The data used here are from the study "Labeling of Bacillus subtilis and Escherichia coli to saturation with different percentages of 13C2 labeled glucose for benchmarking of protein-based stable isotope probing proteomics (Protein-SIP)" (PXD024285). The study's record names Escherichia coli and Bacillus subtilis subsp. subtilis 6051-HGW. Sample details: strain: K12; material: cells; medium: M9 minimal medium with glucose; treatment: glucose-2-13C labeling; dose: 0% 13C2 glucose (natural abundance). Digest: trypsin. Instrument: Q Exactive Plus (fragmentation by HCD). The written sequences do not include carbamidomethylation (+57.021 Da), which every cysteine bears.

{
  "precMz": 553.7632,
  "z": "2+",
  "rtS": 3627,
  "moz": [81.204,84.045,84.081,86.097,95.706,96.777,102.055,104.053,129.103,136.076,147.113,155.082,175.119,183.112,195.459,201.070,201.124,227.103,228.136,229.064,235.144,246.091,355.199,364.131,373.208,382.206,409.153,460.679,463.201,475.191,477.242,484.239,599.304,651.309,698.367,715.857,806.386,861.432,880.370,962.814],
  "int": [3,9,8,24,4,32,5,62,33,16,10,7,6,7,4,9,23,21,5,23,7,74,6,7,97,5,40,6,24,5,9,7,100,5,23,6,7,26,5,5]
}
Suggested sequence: MNYVPEPEK
Est. probability: 99%
Lower-ranked matches: -
Chemical formula: C49H75N11O16S
Mass error: +0.4 ppm
Cleavages seen: 5 of 8
Protein match: Valine--pyruvate aminotransferase (avtA, P09053)
Position in protein: 389-397
Measured neutral mass: 1105.512 Da
Order not shown by the fragments: M1-N2, P5-E6, P7-E8
Peaks accounted for: immonium E-H2O (84.045), immonium K-NH3 (84.081), immonium E (102.055), immonium M (104.053), y1-H2O (129.103), immonium Y (136.076), y1 (147.113), PE internal (227.103), b2-NH3 (229.064), b2 (246.091), y3-H2O (355.199), y3 (373.208), b3 (409.153), y4-H2O (484.239), y5 (599.304), y6 (698.367), y7 (861.432)